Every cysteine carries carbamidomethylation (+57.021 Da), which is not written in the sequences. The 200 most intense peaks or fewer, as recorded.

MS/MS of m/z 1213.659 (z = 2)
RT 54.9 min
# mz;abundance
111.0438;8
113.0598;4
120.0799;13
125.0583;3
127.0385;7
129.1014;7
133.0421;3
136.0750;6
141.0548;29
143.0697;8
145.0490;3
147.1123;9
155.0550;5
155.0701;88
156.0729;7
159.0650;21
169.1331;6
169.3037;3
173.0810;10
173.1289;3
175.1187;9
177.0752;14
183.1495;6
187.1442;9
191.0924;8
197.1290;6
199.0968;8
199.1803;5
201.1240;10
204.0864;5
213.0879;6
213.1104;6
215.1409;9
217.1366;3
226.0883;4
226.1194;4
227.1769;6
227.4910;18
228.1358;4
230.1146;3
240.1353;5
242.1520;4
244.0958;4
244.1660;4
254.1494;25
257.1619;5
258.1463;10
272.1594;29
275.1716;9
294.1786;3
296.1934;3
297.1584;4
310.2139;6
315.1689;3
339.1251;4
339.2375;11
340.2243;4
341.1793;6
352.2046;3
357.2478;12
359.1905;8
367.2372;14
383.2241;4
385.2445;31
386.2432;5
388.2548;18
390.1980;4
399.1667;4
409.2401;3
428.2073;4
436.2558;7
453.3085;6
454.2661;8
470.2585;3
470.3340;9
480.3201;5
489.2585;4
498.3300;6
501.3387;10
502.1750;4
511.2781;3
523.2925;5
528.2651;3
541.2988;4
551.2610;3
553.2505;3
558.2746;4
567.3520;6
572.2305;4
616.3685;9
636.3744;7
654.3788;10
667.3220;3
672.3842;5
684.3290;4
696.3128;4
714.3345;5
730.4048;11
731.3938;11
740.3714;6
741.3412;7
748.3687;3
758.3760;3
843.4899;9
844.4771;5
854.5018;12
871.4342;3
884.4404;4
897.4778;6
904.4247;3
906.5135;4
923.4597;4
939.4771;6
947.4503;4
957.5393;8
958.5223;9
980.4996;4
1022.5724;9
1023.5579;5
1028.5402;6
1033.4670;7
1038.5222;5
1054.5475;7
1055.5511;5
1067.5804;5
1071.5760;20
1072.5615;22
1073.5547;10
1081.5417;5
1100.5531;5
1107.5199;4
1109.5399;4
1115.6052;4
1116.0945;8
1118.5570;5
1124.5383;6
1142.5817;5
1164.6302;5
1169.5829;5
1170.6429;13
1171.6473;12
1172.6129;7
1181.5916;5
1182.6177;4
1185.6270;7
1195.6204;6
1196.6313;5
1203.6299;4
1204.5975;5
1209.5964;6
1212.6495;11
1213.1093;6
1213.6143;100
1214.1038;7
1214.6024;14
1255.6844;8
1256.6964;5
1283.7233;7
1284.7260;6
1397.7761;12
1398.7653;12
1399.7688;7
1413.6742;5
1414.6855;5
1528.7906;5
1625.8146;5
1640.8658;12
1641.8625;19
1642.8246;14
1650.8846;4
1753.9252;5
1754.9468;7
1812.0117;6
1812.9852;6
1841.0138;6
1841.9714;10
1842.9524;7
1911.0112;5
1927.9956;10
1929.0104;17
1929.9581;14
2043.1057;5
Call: IGTIISSLN[Deamidated]ENLVNNLNDILQK
Match confidence: possible
Competing matches: IGTIISSLNENLVNNLNDILQK picked at isotope +1 [unlikely]
A deamidated peptide is hard to tell from a heavier isotope of the unmodified one.
Taxon: Bos taurus
Annotation for the leading candidate: b4+ 385.2445; b3+ 272.1594; b3-H2O+ 254.1494; y9+ 1071.5760; y14+ 1641.8625; y3+ 388.2548; y17+ 1929.0104; b4-H2O+ 367.2372; y10+ 1170.6429; a4+ 357.2478; y10+ isotope 1171.6473; y12+ 1397.7761; y6+ 730.4048; y16+ 1841.9714; y4+ 501.3387; b7-H2O+ 654.3788; y2-NH3+ 258.1463; y2+ 275.1716; y5+ 616.3685; a5+ 470.3340; y1+ 147.1123; y7+ 843.4899; y8+ 957.5393; y1-H2O+ 129.1014; y15+ 1754.9468; y11+ 1283.7233; y9-NH3+ 1054.5475; b6-H2O+ 567.3520; b5+ 498.3300; y11+ isotope 1284.7260; b7+ 672.3842; y2-H2O+ 257.1619; b5-H2O+ 480.3201; y9-NH3+ isotope 1055.5511; y17-H2O+ 1911.0112; a3+ 244.1660; DILQ internal 470.2585

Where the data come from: Biological source: Bos taurus. Sample details: strain: Holstein; material: rumen epithelium. Protease used: trypsin. Spectra were recorded on Q Exactive HF using HCD fragmentation.